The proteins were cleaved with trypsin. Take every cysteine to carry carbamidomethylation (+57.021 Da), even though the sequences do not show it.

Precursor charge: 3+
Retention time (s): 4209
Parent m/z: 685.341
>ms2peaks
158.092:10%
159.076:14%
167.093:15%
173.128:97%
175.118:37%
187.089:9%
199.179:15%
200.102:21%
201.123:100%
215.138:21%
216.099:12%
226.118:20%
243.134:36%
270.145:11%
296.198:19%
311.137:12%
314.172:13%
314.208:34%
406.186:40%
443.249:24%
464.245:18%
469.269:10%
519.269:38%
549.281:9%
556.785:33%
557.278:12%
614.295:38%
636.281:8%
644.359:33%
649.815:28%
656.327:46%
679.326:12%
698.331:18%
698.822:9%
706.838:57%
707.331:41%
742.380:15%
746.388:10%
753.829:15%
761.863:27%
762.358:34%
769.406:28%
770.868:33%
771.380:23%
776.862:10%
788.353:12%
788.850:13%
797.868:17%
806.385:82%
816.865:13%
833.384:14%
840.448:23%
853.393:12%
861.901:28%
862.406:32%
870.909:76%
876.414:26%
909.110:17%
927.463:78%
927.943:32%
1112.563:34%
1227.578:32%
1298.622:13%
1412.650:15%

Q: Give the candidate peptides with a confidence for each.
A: SLLEAQNADGQSALHLACR
Confidence: 99%
Could also be: n/a

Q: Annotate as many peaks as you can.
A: 158.092 [y1-NH3+], 159.076 [int. SA], 173.128 [a2+], 175.118 [y1+], 200.102 [int. AQ], 201.123 [b2+], 215.138 [int. LE-CO], 216.099 [int. QS], 243.134 [int. LE], 296.198 [b3-H2O+], 314.172 [int. LEA], 314.208 [b3+], 406.186 [y3+], 443.249 [b4+], 464.245 [y8++], 519.269 [y4+], 556.785 [y10++], 614.295 [y11++], 649.815 [y12++], 656.327 [y5+], 698.331 [y13-NH3++], 706.838 [y13++], 761.863 [y14-H2O++], 762.358 [y14-NH3++], 769.406 [y6+], 770.868 [y14++], 797.868 [y15-NH3++], 806.385 [y15++], 840.448 [y7+], 861.901 [y16-H2O++], 862.406 [y16-H2O++ M+1], 870.909 [y16++], 1112.563 [y10+], 1227.578 [y11+], 1298.622 [y12+], 1412.650 [y13+]

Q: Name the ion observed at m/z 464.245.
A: The ion observed at m/z 464.245 is y8++. It represents the last 8 residues (SALHLACR), charge 2+.

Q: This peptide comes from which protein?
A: E3 ubiquitin-protein ligase KEG (KEG, Q9FY48), residues 502 to 520 (shared; other genes: 3).